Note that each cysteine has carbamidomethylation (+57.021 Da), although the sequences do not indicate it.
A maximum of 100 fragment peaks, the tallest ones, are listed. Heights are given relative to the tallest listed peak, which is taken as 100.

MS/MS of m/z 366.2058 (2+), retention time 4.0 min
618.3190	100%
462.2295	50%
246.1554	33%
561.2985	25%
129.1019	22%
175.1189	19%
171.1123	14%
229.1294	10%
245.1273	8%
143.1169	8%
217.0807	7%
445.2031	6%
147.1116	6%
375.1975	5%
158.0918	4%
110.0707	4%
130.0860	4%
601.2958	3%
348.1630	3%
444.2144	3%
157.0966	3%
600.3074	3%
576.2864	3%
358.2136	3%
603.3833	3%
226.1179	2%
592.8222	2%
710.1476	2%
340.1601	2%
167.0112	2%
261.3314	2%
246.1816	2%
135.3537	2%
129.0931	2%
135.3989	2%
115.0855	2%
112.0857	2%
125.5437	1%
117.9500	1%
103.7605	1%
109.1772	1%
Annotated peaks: {"175.1189": "y1", "246.1554": "y2", "375.1975": "y3", "462.2295": "y4", "561.2985": "y5", "618.3190": "y6", "171.1123": "b2", "158.0918": "y1-NH3", "229.1294": "y2-NH3", "444.2144": "y4-H2O", "445.2031": "y4-NH3", "600.3074": "y6-H2O", "601.2958": "y6-NH3", "143.1169": "a2", "129.1019": "int. GV-CO", "157.0966": "int. GV", "217.0807": "int. SE", "112.0857": "imm R-NH3"}
Best hit: LGVSEAR, probability 0.50; else IGVSEAR, probability 0.50
These differ only by I and L, which have the same mass.
Measured neutral mass: 730.397 Da

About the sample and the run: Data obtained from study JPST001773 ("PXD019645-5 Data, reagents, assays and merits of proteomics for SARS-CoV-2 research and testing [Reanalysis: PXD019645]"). Cleavage enzyme: trypsin. For these measurements the instrument was Orbitrap Fusion Lumos.